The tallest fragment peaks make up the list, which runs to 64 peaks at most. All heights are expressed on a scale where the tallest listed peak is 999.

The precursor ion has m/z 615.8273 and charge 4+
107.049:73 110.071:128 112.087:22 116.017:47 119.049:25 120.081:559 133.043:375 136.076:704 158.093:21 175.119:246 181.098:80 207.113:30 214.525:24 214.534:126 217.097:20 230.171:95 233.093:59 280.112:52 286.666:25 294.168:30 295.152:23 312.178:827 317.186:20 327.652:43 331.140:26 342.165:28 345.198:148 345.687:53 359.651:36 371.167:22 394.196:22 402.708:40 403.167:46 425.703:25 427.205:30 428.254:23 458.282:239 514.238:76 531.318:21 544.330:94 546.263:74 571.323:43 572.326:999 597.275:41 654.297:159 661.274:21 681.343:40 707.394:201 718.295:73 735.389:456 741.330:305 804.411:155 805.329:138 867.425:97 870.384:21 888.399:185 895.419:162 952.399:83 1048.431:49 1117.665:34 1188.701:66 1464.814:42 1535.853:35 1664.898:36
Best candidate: [TMT6plex]-HQK[TMT6plex]HQAFEAELHANADR, probability 99%
Calculated mass: 2459.2824 Da
Bond coverage: 9 of 16
Protein: Spectrin alpha chain, non-erythrocytic 1 (SPTAN1, Q13813)
Protein positions: 1589-1605
Measured neutral mass: 2459.280 Da
Fragment annotation: y1 175.119; y3^2 181.098; y5 546.263; y6^2 342.165; b5 1117.665; b6 1188.701; b8 1464.814; b9 1535.853; b10 1664.898; y1-NH3 158.093; H immonium 110.071; R-NH3 immonium 112.087; F immonium 120.081; cleaved tag 230.171

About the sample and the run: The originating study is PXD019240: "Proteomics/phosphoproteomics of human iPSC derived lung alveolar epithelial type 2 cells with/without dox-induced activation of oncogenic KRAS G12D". The sample was prepared from Homo sapiens. The sample: strain: iPSC line with NKX2-1 GFP and SFTPC tdTomato reporters; material: iPSC-derived alveolar epithelial type 2 cells; genotype: doxycycline-inducible KRAS G12D in AAVS1; extract: whole proteome; tmt mix: doxycycline vs vehicle. Peptides were generated by digestion with trypsin. Which instrument? Q Exactive HF-X. The peak lists were processed by MaxQuant, which moves fragments of known charge to their 1+ m/z.